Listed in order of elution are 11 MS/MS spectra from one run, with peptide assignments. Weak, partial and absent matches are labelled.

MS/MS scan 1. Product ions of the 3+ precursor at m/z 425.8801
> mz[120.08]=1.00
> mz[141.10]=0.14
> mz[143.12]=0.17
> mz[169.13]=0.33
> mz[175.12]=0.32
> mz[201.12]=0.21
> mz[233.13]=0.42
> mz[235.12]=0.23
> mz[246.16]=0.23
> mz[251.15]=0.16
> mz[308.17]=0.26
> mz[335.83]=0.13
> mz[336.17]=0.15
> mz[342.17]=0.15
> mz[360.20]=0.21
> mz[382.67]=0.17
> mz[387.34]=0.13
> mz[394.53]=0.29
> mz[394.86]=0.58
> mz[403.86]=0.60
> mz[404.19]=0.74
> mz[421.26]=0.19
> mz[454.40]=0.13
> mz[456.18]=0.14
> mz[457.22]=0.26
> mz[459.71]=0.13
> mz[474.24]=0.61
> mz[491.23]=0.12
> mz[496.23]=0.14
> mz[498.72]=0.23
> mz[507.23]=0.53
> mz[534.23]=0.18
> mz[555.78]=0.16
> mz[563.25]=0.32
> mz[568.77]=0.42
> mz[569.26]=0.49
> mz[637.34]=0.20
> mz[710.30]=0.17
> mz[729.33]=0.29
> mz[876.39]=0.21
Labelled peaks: 175.12 (y(1)+ +R), 246.16 (y(2)+ +A), 360.20 (y(3)+ +N), 474.24 (y(4)+ +N), 308.17 (b(3)+ +GIH), 421.26 (b(4)+ +L), 457.22 (y(4)-NH3+), 637.34 (b(6)-H2O+), 507.23 (b(9)-NH3++), 143.12 (a(2)+), 120.08 (imm. F)
Interpretation: GIHLFSM(+15.99)NNAR
Estimated confidence: probable, 90%

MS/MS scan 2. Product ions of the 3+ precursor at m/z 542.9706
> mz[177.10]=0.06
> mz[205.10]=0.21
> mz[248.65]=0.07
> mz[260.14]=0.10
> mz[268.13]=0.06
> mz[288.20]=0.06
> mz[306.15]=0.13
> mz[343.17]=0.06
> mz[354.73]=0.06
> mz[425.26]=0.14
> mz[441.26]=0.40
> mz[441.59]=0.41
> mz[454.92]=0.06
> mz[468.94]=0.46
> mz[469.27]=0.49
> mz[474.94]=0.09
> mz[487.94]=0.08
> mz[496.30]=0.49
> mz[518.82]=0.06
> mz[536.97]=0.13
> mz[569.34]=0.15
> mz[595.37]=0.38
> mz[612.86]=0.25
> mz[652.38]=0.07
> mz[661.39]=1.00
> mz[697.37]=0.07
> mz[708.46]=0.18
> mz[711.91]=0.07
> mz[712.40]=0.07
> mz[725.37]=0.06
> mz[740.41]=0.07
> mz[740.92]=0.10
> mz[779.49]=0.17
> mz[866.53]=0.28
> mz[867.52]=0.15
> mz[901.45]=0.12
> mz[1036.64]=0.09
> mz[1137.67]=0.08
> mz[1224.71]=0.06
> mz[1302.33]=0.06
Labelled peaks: -
Interpretation: no peptide assigned

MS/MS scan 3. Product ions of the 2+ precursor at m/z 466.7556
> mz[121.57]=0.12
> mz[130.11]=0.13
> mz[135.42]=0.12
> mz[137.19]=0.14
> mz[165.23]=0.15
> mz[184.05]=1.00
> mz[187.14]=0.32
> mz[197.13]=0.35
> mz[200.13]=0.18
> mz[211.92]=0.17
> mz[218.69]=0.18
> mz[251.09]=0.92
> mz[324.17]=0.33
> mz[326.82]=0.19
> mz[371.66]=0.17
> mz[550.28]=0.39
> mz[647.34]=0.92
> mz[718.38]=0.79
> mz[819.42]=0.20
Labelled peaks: -
Interpretation: unassigned

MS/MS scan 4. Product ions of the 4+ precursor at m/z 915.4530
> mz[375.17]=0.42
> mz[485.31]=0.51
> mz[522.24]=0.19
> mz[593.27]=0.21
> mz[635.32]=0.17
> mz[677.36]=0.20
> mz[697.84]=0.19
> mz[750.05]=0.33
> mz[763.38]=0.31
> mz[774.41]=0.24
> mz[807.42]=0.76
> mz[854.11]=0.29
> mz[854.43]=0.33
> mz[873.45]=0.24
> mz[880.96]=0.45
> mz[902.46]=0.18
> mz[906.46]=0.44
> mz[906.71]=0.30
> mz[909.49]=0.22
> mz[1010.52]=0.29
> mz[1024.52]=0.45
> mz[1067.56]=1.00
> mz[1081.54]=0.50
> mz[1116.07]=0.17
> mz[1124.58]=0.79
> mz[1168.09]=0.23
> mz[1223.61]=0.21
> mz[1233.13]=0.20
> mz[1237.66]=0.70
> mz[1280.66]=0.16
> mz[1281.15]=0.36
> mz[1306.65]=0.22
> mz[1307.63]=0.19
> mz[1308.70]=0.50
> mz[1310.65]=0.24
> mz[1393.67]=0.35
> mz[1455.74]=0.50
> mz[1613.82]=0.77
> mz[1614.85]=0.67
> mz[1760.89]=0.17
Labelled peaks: -
Interpretation: unassigned

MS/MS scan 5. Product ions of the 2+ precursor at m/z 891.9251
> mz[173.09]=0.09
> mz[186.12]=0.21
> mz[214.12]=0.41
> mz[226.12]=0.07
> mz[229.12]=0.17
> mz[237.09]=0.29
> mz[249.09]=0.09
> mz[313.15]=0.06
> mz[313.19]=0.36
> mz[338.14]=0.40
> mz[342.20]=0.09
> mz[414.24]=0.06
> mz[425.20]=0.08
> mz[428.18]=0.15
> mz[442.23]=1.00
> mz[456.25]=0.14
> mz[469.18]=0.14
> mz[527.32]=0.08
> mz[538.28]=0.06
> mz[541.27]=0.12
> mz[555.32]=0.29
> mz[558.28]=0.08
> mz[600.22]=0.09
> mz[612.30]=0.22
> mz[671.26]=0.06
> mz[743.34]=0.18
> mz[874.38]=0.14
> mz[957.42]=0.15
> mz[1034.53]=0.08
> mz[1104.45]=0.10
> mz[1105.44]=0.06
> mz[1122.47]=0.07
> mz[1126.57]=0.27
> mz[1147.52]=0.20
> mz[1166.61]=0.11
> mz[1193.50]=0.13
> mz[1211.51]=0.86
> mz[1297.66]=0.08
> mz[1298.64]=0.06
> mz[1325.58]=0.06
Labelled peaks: -
Interpretation: unidentified

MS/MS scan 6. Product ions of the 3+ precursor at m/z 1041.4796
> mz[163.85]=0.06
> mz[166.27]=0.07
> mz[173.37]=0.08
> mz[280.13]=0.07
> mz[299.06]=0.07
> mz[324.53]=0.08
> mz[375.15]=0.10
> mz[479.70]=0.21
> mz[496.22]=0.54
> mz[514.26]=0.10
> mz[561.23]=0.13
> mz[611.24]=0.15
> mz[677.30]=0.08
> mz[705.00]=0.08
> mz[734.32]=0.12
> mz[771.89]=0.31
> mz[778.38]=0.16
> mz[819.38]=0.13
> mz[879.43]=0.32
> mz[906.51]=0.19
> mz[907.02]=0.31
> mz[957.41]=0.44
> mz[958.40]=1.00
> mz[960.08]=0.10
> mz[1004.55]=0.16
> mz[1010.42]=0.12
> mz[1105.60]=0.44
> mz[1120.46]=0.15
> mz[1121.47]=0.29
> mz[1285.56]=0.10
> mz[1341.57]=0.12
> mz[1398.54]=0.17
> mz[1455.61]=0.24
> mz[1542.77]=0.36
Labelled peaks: -
Interpretation: unassigned

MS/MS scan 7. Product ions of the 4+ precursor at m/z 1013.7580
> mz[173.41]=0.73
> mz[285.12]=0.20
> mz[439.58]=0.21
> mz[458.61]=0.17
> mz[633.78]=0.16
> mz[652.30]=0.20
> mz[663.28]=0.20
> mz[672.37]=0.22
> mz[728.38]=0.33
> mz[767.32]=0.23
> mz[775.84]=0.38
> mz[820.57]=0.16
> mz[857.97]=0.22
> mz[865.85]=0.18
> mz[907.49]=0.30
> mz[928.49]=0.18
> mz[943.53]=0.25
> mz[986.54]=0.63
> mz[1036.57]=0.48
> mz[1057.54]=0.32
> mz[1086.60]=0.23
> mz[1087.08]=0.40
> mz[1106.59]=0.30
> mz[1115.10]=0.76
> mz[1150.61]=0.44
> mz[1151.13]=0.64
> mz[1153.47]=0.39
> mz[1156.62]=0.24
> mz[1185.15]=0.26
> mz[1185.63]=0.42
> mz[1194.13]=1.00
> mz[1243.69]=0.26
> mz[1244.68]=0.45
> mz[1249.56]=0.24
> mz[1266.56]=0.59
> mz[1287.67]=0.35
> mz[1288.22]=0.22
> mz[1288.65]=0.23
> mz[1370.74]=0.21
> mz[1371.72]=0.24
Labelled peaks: 728.38 (y(6)+), 928.49 (y(8)+ +SL), 1057.54 (y(9)+ +E), 1156.62 (y(10)+ +V), 1370.74 (y(12)+ +TL), 857.97 (y(16)++), 907.49 (y(17)++ +V), 986.54 (y(19)++ +SA), 1086.60 (y(21)++ +TV), 1115.10 (y(22)++ +G), 1150.61 (y(23)++ +A), 1194.13 (y(24)++ +S), 1106.59 (y(22)-NH3++), 1185.15 (y(24)-H2O++), 1185.63 (y(24)-NH3++)
Interpretation: QYSNSVSNGDVISQSVSAGTVSAVGTSVTLVESLGPHYVR
Estimated confidence: probable, 90%

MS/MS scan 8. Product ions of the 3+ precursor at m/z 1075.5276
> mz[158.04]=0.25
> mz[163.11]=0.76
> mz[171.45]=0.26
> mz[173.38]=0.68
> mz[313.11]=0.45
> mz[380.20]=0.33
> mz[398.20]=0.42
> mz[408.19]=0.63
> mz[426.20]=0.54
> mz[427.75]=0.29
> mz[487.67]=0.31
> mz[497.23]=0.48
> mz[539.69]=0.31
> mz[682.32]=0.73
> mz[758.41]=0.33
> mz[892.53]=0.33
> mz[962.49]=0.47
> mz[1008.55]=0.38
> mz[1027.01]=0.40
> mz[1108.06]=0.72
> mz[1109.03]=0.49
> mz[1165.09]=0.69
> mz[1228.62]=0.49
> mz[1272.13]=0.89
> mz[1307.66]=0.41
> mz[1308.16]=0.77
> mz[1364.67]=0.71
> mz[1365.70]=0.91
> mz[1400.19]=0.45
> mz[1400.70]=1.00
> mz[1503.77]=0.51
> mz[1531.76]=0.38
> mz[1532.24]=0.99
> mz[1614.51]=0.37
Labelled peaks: -
Interpretation: unidentified

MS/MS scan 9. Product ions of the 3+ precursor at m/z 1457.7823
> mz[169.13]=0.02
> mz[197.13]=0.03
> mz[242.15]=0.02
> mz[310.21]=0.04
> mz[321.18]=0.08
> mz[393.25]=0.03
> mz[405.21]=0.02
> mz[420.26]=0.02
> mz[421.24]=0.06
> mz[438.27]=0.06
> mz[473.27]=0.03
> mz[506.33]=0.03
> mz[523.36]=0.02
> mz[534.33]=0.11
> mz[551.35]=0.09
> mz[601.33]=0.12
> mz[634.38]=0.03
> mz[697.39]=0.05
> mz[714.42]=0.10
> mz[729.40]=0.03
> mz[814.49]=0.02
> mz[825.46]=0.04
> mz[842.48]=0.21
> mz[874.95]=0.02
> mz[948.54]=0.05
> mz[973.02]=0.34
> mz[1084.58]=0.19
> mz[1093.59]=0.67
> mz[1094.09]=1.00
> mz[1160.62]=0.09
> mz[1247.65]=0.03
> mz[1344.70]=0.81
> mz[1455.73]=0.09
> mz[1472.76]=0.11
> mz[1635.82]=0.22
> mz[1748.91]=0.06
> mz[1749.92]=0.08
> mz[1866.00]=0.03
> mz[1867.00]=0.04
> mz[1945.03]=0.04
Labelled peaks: -
Interpretation: no reliable match

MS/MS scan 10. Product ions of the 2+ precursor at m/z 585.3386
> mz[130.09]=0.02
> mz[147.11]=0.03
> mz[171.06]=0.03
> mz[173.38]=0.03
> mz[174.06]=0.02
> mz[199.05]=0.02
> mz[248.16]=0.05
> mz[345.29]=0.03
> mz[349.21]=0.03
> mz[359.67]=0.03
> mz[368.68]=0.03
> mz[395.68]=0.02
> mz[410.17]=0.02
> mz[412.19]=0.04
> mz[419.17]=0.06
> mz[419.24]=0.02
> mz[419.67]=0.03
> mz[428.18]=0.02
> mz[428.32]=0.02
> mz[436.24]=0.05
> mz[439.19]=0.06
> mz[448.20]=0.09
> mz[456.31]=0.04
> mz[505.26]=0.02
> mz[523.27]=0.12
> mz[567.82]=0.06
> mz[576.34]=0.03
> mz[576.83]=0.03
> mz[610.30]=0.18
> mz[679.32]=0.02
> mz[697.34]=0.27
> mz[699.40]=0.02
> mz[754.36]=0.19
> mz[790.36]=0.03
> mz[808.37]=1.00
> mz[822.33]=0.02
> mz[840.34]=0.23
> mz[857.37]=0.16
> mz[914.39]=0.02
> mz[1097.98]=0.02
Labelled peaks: -
Interpretation: no reliable match

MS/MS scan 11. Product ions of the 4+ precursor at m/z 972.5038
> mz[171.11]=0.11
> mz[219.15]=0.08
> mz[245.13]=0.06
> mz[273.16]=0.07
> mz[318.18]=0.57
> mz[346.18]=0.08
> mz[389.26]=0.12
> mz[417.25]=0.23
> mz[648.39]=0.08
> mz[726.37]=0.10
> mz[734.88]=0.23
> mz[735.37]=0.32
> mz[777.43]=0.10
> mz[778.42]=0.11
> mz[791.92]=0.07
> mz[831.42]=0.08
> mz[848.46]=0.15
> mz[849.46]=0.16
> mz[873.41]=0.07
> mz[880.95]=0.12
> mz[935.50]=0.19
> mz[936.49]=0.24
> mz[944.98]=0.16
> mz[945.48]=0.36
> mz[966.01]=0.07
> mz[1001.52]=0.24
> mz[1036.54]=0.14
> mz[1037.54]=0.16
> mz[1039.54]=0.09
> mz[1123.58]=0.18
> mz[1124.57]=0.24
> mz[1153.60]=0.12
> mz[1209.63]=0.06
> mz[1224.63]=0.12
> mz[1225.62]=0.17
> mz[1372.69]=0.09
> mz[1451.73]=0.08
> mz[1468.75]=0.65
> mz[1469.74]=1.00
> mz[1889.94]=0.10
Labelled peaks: -
Interpretation: none found
Seems to contain ions of: AVFVPNASYSGPVKPSLSQFVELPFTSTSAEFNVLR (4+, m/z 972.26): 171.11 (b(2)+), 318.18 (b(3)+), 417.25 (b(4)+), 648.39 (y(5)+), 777.43 (y(6)+), 848.46 (y(7)+), 935.50 (y(8)+), 1036.54 (y(9)+), 1123.58 (y(10)+), 1224.63 (y(11)+), 1468.75 (y(13)+)

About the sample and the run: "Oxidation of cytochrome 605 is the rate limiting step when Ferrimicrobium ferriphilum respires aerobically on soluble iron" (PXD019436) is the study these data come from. The biological source of the sample is Ferrimicrobium acidiphilum DSM 19497. Conditions of this sample: strain: DSM 19497; material: cells. Proteolytic enzyme: trypsin. Measured on Orbitrap Fusion (HCD).